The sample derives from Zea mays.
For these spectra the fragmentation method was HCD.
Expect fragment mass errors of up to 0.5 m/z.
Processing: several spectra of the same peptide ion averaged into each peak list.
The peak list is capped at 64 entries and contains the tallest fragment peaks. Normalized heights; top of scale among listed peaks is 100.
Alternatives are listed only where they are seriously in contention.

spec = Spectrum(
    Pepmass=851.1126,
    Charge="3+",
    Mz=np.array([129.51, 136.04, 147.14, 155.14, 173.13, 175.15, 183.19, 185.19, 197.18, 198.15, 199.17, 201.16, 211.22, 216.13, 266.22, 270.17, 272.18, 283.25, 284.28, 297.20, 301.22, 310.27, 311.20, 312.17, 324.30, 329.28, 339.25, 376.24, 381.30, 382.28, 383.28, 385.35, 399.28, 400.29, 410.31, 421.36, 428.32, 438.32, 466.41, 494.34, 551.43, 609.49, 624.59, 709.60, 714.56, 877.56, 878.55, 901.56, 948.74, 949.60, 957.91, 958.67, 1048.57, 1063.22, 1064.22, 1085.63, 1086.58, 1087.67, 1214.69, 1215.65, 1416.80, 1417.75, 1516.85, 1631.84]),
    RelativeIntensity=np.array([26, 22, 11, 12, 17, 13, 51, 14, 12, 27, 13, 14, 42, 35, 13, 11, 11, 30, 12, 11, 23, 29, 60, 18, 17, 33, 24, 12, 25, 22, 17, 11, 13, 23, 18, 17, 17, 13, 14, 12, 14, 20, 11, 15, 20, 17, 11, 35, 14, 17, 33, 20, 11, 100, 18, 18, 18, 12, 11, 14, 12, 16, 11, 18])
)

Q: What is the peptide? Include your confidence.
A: GASLVPLLGIDVW(+15.99)EHAYYLQYK - 99%

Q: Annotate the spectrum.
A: 136.04 Imm-Y | 147.14 y1 | 198.15 b3-H2O | 216.13 b3 | 301.22 a4 | 310.27 y2 | 329.28 b4 | 410.31 b5-H2O | 421.36 y3-NH3 | 428.32 b5 | 438.32 y3 | 551.43 y4 | 714.56 y5 | 877.56 y6 | 878.55 y6 iso1 | 948.74 y15-H2O++ or y7 | 957.91 y15++ | 1085.63 y8 | 1214.69 y9 | 1416.80 y10

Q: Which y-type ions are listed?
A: y1, y2, y3, y4, y5, y6, y8, y9, y10 and y15.